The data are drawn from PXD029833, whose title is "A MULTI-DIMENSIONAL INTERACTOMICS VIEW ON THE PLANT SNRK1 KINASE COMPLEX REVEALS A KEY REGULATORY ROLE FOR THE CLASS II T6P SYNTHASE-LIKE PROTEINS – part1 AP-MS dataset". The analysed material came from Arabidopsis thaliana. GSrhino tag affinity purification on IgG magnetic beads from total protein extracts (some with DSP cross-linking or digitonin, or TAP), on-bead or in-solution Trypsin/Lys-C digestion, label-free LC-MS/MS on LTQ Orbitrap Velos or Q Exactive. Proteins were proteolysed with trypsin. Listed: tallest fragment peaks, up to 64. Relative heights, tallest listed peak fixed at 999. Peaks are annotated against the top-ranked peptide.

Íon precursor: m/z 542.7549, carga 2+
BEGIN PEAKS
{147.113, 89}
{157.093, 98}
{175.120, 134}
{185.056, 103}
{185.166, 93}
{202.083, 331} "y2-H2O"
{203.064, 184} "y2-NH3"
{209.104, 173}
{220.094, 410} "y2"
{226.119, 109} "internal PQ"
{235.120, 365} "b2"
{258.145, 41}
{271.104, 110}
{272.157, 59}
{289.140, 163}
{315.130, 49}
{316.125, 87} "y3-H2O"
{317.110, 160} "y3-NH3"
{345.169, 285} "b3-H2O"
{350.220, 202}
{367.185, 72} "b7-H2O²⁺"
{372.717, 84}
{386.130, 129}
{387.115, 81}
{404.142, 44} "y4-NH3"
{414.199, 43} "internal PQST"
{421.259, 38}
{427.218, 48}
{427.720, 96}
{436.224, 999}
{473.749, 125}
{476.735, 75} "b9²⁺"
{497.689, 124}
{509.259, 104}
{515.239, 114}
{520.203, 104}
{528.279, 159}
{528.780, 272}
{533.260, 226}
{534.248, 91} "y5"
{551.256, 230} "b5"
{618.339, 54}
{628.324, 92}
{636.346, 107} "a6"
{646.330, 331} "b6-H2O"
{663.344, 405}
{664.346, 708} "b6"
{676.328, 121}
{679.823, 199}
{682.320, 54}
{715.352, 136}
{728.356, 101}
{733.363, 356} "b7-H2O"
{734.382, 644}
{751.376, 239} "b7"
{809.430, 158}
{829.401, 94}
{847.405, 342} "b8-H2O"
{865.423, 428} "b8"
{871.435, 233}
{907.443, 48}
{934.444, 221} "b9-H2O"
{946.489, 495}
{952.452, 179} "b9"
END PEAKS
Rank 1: HPQSTLSNSN - 99%
Modified residues: none; Molecular formula: C43H69N15O18; Precursor mass error: +0.7 ppm; Backbone bonds with an ion: 6 of 9; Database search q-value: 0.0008; Observed mass: 1083.495 Da; Specificity: one end was not made by the enzyme; Order not fixed by the main ion series: H1-P2, Q3-T5